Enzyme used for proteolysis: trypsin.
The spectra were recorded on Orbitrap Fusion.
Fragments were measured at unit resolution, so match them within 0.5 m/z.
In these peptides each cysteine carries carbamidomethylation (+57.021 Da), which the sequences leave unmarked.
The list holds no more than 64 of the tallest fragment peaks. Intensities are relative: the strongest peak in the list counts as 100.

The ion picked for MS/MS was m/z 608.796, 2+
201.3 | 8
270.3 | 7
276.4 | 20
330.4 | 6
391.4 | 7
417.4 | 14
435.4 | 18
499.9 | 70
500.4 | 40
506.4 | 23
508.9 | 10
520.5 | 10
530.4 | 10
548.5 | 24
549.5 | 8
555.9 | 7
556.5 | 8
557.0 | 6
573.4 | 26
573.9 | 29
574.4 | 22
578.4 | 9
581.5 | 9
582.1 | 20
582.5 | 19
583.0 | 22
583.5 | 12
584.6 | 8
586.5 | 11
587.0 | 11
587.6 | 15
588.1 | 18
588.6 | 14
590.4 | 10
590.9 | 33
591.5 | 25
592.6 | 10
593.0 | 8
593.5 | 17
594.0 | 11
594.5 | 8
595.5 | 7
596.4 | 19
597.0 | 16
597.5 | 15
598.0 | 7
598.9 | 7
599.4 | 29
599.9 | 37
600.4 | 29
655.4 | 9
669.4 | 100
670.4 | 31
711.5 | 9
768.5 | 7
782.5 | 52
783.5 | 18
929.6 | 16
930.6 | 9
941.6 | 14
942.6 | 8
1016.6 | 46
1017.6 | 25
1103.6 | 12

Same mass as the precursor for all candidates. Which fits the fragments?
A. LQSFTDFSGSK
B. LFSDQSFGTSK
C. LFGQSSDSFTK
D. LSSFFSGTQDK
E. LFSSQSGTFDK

Chosen: D (LSSFFSGTQDK).

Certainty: 99%
Ions assigned:
  548.5 y5
  782.5 y7 +FS
  929.6 y8 +F
  1016.6 y9 +S
  508.9 y9++
  1103.6 y10 +S
  201.3 b2 +LS
  435.4 b4 +SF
  582.5 b5 +F
  669.4 b6 +S
  530.4 y5-H2O
  499.9 y9-H2O++
  270.3 b3-H2O
  417.4 b4-H2O
  599.9 p-H2O++
  549.5 y5 isotope
  670.4 b6 isotope
  783.5 y7 isotope
  930.6 y8 isotope
  1017.6 y9 isotope